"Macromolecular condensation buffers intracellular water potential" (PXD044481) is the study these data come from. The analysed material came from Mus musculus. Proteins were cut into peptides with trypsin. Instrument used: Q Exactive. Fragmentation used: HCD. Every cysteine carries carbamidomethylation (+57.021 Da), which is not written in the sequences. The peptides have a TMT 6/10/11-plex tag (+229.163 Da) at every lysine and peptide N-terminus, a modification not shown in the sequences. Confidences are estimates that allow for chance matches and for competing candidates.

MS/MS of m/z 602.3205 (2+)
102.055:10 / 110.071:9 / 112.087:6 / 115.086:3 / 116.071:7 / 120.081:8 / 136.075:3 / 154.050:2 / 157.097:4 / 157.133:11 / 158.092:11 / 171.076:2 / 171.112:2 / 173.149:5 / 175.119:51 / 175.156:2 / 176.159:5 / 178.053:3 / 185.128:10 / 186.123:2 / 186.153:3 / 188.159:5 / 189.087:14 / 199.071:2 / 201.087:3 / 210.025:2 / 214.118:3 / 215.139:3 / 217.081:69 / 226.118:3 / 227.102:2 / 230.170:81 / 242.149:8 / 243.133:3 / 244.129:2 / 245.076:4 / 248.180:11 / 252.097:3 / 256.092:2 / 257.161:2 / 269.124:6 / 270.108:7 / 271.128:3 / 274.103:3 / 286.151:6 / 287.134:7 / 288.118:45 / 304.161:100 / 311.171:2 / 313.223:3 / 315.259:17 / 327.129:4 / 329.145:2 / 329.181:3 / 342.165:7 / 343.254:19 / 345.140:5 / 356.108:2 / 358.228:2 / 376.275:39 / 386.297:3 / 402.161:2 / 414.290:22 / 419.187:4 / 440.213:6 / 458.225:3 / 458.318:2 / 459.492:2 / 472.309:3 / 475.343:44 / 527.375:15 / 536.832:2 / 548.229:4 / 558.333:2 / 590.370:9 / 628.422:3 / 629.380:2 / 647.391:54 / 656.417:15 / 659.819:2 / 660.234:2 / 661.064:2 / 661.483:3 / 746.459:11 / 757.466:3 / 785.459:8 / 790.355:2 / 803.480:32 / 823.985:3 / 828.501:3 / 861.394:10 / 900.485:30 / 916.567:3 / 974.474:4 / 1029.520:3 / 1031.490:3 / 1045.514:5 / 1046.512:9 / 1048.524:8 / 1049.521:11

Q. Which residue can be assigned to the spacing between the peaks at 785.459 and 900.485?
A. Peak-to-peak difference 115.026; matches aspartate (D), residue mass 115.027.

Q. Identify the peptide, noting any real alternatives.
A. IALEEDER [90%]

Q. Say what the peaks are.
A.
304.161  y2
230.170  whole tag
175.119  y1
900.485  b6
414.290  b2
343.254  b1
315.259  a1
527.375  b3
656.417  b4
158.092  y1-NH3
861.394  y7
102.055  immonium E
785.459  b5
287.134  y2-NH3
112.087  immonium R-NH3
286.151  y2-H2O
548.229  y4
419.187  y3
628.422  a4
757.466  a5
1029.520  b7
386.297  a2
402.161  y3-NH3
790.355  y6

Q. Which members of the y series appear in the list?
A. y1, y2, y3, y4, y6 and y7.

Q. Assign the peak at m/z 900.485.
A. At m/z 900.485: b6, corresponding to the first 6 residues (IALEED), charge 1+.

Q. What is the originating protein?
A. EH domain-binding protein 1-like protein 1 (Ehbp1l1, Q99MS7), residues 1684 to 1691.

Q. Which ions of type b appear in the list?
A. b1, b2, b3, b4, b5, b6 and b7.